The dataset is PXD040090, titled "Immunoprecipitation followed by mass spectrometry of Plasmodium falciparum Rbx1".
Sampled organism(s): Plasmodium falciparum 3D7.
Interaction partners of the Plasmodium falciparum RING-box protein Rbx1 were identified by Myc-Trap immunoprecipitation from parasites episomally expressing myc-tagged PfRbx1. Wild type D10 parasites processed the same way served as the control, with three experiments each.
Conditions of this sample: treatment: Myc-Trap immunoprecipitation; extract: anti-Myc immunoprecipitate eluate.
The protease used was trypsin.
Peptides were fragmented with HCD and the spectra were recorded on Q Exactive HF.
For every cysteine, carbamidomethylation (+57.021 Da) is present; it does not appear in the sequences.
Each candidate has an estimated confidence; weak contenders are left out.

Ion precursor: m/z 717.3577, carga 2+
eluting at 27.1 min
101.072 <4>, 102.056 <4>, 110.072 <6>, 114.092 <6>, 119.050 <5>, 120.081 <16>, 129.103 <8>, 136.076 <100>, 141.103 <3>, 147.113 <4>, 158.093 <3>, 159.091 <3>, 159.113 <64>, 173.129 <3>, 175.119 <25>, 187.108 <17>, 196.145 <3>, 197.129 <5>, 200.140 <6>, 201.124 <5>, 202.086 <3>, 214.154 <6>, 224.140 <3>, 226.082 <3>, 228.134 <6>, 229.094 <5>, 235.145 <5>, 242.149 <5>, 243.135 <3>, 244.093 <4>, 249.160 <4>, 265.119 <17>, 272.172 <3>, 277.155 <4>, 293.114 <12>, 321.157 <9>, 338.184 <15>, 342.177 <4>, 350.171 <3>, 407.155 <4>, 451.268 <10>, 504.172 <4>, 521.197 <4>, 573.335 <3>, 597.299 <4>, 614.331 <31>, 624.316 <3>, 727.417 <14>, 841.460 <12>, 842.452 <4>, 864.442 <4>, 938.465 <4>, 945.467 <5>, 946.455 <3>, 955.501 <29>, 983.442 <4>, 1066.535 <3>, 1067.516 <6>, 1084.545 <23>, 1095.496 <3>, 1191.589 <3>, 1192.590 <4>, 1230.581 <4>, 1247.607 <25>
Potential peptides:
  SVYENNIYIYR, probability 0.99
Molecular formula: C66H96N16O20; Mass error: +1.5 ppm; Backbone bonds with an ion: 9 of 10; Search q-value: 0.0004; From protein: Serine/threonine protein kinase VPS15, putative (PF3D7_0823000, Q8IB64); Location: 105-115; Protein's organism: Plasmodium falciparum; Peptide ends: one end was not made by the enzyme; Order not fixed by the main ion series: S1-V2
Peak identities: 136.076 = Imm-Y, 159.113 = a2, 614.331 = y4, 955.501 = y7, 175.119 = y1, 1247.607 = y9, 1084.545 = y8, 187.108 = b2, 265.119 = int(YE-CO), 338.184 = y2, 727.417 = y5, 293.114 = int(YE), 841.460 = y6, 451.268 = y3, 321.157 = y2-NH3, 200.140 = int(NI-CO), 1067.516 = y8-NH3, 228.134 = int(NI), 229.094 = int(NN), 983.442 = b8, 342.177 = int(NNI), 521.197 = int(YENN), 277.155 = int(IY), 407.155 = int(YEN), 597.299 = y4-NH3, 102.056 = Imm-E, 1230.581 = y9-NH3, 244.093 = int(EN), 249.160 = int(IY-CO), 1066.535 = y8-H2O, 158.093 = y1-NH3, 350.171 = b3, 226.082 = int(EN-H2O)